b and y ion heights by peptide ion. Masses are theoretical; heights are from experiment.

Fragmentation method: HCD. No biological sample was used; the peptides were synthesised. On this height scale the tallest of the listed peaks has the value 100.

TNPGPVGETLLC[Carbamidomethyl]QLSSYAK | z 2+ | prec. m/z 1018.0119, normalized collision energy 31
147.113	10	y1
216.098	22	b2
218.150	12	y2
370.172	3	b4
381.213	8	y3
468.245	12	y4
555.277	20	y5
566.293	4	b6
668.361	10	y6
796.420	8	y7
833.429	15	y15^2
853.405	2	b9
861.940	6	y16^2
910.467	100	y17^2
956.451	23	y8
967.488	2	y18^2
1069.535	21	y9
1182.619	12	y10
1283.666	17	y11
1412.709	7	y12
1469.730	28	y13
1568.799	4	y14
1665.852	8	y15
1722.873	5	y16
1819.926	4	y17

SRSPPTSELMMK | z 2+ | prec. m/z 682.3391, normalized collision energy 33
147.113	68	y1
244.140	16	b2
278.153	79	y2
331.172	19	b3
409.194	30	y3
421.704	28	b8^2
478.246	28	b9^2
517.256	11	y9^2
522.278	18	y4
525.278	2	b5
543.766	7	b10^2
626.326	12	b6
651.320	5	y5
713.358	10	b7
738.352	3	y6
839.400	3	y7
842.400	100	b8
936.453	8	y8
955.484	67	b9
1033.506	13	y9
1086.525	60	b10
1120.538	9	y10
1217.565	25	b11

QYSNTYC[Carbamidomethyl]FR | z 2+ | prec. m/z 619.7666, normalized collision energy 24
175.119	12	y1
292.129	27	b2
322.187	20	y2
379.161	6	b3
430.690	4	y6^2
474.206	5	y7^2
482.218	59	y3
493.204	2	b4
555.737	3	y8^2
645.281	68	y4
746.329	43	y5
757.315	2	b6
860.372	28	y6
947.404	100	y7
1110.467	8	y8

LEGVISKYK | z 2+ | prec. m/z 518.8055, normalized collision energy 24
147.113	4	y1
243.134	54	b2
300.155	14	b3
310.176	4	y2
397.742	18	y7^2
399.224	14	b4
438.271	3	y3
462.263	16	y8^2
512.308	3	b5
525.303	18	y4
638.387	40	y5
727.435	2	b7
737.456	6	y6
794.477	100	y7
890.498	4	b8
923.520	17	y8

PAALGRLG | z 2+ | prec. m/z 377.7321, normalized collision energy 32
169.097	26	b2
189.123	3	y2
240.134	13	b3
283.674	1	b6^2
402.246	15	y4
515.330	23	y5
586.367	78	y6
657.404	100	y7

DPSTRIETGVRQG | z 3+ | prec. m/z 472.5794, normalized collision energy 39
204.098	2	y2
213.087	7	b2
279.138	1	b5^2
300.119	2	b3
360.199	7	y3
459.267	5	y4
508.286	5	y9^2
516.289	18	y5
558.810	20	y10^2
602.326	100	y11^2
617.337	19	y6
650.852	9	y12^2
670.352	3	b6
746.379	9	y7
859.463	7	y8

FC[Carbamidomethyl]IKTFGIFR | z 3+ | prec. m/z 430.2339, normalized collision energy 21
175.119	2	y1
218.139	2	y3^2
246.650	1	y4^2
308.106	24	b2
320.184	5	y5^2
322.187	17	y2
325.670	2	b5^2
370.708	1	y6^2
399.204	4	b6^2
421.190	3	b3
427.715	1	b7^2
434.756	16	y7^2
435.271	12	y3
491.298	71	y8^2
492.293	41	y4
549.285	2	b4
571.313	100	y9^2
639.361	10	y5
650.333	5	b5
740.409	20	y6
854.423	5	b7
868.504	4	y7

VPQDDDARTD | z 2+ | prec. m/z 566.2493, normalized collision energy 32
197.128	4	b2
391.194	1	y3
462.231	10	y4
468.189	2	y8^2
516.715	100	y9^2
577.258	3	y5
670.268	1	b6
692.285	4	y6
807.312	15	y7
935.370	13	y8
1032.423	4	y9

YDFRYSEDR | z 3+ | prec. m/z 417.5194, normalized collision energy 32
175.119	28	y1
279.098	2	b2
290.146	21	y2
413.196	6	y6^2
419.188	6	y3
486.730	100	y7^2
506.221	10	y4
544.244	64	y8^2
582.267	1	b4
669.284	18	y5

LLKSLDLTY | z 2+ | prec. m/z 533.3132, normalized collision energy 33
182.081	100	y1
227.175	11	b2
283.129	52	y2
335.710	3	b6^2
355.270	4	b3
442.302	5	b4
442.776	4	b8^2
555.386	6	b5
670.413	39	b6
783.497	27	b7
839.451	21	y7
884.545	12	b8
952.535	7	y8

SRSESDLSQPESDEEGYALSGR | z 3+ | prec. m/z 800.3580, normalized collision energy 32
175.119	8	y1
232.140	8	y2
319.172	25	y3
331.641	4	b6^2
388.183	7	b7^2
431.699	8	b8^2
432.257	18	y4
460.215	6	b4
495.728	3	b9^2
503.294	29	y5
544.254	2	b10^2
547.247	3	b5
662.274	73	b6
666.357	11	y6
705.313	47	y13^2
723.378	55	y7
769.342	3	y14^2
775.358	41	b7
852.421	33	y8
862.390	26	b8
981.464	23	y9
990.449	100	b9
1096.491	16	y10
1183.523	42	y11
1216.544	9	b11
1303.576	2	b12
1312.565	9	y12
1409.618	54	y13
1418.603	2	b13

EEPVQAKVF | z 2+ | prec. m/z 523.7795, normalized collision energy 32
166.086	47	y1
259.092	20	b2
265.155	10	y2
393.250	19	y3
394.737	100	y7^2
464.287	28	y4
592.345	41	y5
691.414	20	y6
788.466	38	y7

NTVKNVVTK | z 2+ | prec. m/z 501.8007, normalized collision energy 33
147.113	100	y1
216.098	31	b2
248.160	54	y2
315.166	8	b3
344.721	4	y6^2
347.229	8	y3
394.255	11	y7^2
428.748	5	b8^2
443.261	4	b4
444.779	31	y8^2
557.304	8	b5
560.340	27	y5
656.373	29	b6
688.435	54	y6
755.441	13	b7
787.504	49	y7
888.551	8	y8